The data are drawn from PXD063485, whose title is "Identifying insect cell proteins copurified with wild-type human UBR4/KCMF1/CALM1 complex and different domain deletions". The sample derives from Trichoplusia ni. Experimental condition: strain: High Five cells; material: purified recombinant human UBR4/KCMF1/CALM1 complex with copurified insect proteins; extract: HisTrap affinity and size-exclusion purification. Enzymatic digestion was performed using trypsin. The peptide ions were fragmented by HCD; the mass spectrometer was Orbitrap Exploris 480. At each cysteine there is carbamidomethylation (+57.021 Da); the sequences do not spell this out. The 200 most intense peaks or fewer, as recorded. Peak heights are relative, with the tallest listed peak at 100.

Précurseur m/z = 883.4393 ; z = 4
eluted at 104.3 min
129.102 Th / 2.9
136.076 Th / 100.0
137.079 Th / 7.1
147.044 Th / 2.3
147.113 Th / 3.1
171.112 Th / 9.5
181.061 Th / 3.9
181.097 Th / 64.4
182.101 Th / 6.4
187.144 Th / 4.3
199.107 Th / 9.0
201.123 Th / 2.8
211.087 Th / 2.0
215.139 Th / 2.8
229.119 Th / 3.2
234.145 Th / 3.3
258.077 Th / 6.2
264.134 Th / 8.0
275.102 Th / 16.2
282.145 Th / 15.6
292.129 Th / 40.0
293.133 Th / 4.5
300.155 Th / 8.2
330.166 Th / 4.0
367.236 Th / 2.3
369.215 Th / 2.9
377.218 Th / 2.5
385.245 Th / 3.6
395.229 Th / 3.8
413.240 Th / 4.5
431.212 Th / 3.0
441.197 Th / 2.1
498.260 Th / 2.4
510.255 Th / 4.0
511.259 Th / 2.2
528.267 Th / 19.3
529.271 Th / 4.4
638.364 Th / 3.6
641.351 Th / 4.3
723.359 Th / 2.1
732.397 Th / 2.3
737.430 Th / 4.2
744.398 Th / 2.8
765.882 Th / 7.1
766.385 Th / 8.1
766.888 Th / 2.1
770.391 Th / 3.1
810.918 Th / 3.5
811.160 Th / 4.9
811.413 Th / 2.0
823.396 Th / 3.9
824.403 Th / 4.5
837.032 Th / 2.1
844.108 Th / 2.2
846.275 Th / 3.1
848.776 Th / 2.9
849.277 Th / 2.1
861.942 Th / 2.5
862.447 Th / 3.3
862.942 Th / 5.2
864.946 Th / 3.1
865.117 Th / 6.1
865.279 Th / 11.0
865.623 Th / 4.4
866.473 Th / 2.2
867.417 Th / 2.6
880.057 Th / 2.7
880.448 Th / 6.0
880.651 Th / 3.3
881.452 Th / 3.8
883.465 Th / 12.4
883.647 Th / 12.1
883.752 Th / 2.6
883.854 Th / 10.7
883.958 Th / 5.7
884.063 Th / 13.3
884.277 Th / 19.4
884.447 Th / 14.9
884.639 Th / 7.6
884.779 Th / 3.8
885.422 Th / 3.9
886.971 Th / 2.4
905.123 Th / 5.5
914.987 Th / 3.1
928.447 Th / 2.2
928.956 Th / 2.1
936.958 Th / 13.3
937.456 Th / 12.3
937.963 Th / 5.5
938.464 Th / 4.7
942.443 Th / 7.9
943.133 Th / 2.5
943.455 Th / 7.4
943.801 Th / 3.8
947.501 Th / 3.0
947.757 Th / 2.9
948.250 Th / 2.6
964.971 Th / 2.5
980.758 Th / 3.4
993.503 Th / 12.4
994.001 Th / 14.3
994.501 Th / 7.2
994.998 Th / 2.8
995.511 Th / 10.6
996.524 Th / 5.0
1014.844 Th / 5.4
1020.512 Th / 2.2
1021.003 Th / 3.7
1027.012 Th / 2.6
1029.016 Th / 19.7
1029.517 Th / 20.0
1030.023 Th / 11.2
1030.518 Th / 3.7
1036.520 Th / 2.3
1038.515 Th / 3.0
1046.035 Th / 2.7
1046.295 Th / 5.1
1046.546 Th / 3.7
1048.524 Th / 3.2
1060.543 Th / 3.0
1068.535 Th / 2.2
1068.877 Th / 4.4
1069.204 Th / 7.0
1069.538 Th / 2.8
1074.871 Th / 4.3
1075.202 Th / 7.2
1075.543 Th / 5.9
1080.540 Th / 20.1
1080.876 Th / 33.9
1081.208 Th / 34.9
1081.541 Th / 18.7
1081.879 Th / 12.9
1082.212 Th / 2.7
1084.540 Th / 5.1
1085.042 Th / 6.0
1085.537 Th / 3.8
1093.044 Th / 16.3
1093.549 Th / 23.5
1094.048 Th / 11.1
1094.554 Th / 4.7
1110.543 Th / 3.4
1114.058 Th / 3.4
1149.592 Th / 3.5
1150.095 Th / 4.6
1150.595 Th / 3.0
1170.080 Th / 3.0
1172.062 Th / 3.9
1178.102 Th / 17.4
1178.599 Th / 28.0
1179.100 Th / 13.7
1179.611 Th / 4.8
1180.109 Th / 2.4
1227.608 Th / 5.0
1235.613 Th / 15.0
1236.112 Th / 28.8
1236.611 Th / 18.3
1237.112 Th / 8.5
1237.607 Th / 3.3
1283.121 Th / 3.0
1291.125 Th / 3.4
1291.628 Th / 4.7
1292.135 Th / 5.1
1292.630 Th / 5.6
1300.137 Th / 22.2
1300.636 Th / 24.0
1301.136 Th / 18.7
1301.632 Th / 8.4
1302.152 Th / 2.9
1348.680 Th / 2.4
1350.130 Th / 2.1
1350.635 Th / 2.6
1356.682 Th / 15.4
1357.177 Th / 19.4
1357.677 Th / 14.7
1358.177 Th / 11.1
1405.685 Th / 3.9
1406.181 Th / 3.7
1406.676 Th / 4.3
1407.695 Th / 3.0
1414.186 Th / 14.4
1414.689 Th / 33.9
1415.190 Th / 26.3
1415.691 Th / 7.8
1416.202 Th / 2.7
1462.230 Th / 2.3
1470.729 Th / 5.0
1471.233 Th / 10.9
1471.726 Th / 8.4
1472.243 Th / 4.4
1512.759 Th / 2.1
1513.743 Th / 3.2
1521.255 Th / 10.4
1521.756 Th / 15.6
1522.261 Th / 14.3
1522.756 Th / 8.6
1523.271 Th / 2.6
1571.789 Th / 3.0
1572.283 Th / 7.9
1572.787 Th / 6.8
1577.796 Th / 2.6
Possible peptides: {"YQPTTLDLEDGLQALNLDRTYDEEVYRTAK": "very strong, 99%"}
Formula: C154H240N40O55; Mass error: +1.9 ppm; Backbone bonds with an ion: 22 of 29; Neutral mass: 3529.728 Da
Ion assignments: 136.076: Y immonium | 181.097: PT-H2O internal | 292.129: b2 | 1081.208: y28+++ iso2 | 1414.689: y24++ iso1 | 1080.876: y28+++ iso1 | 1236.112: y21++ iso1 | 1178.599: y20++ iso1 | 1415.190: y24++ iso2 | 1300.636: y22++ iso1 | 1093.549: y18++ iso1 | 1300.137: y22++ | 1080.540: y28+++ | 1029.517: y17++ iso1 | 1029.016: y17++ | 1357.177: y23++ iso1 | 528.267: PTTLD internal | 1081.541: y28+++ iso3 | 1301.136: y22++ iso2 | 1236.611: y21++ iso2 | 1178.102: y20++ | 1093.044: y18++ | 275.102: b2-NH3 | 1521.756: y26++ iso1 | 282.145: PTT-H2O internal | 1356.682: y23++ | 1235.613: y21++ | 1357.677: y23++ iso2 | 1414.186: y24++ | 1522.261: y26++ iso2 | 994.001: y16++ iso1 | 1179.100: y20++ iso2 | 936.958: y15++ | 993.503: y16++ | 937.456: y15++ iso1 | 1030.023: y17++ iso2 | 1358.177: y23++ iso3 | 1094.048: y18++ iso2 | 1471.233: y25++ iso1 | 995.511: y8 | 1521.255: y26++ | 171.112: GL internal | 199.107: PT internal | 1522.756: y26++ iso3 | 1237.112: y21++ iso3 | 1471.726: y25++ iso2 | 1301.632: y22++ iso3 | 300.155: PTT internal | 766.385: y12++ iso1 | 264.134: a2 | 1572.283: y27++ iso1 | 1415.691: y24++ iso3 | 994.501: y16++ iso2 | 765.882: y12++ | 137.079: Y immonium iso1 | 1572.787: y27++ iso2 | 182.101: PT-H2O internal iso1 | 1085.042: y18-NH3++ iso1 | 1292.630: y22-H2O++ iso3 | 937.963: y15++ iso2 | 1084.540: y18-NH3++ | 1292.135: y22-H2O++ iso2 | 1470.729: y25++ | 1179.611: y20++ iso3 | 1291.628: y22-H2O++ iso1 | 1094.554: y18++ iso3 | 938.464: y15++ iso3 | 1150.095: y19++ iso1 | 293.133: b2 iso1 | 413.240: PTTL internal | 529.271: PTTLD internal iso1 | 1406.676: y24-NH3++ iso2 | 187.144: TL-CO internal | 641.351: PTTLDL internal | 737.430: y6 | 330.166: TLD internal | 1405.685: y24-NH3++ | 823.396: y13++ | 1085.537: y18-NH3++ iso2 | 1030.518: y17++ iso3 | 1406.181: y24-NH3++ iso1 | 638.364: y5 | 1149.592: y19++ | 1291.125: y22-H2O++ | 1110.543: y9 | 1513.743: y12-NH3 | 229.119: LD internal | 147.113: y1 | 431.212: TTLD internal | 1571.789: y27++ | 1150.595: y19++ iso2 | 129.102: y1-H2O | 369.215: y6++ | 215.139: TL internal | 201.123: y2-NH3 | 994.998: y16++ iso3 | 943.133: y24+++ | 498.260: y8++ | 1462.230: y25-NH3++ | 928.447: y15-NH3++ | 866.473: y7 | 1020.512: y17-NH3++ | 928.956: y15-NH3++ iso1 | 1512.759: y12-H2O | 766.888: y12++ iso2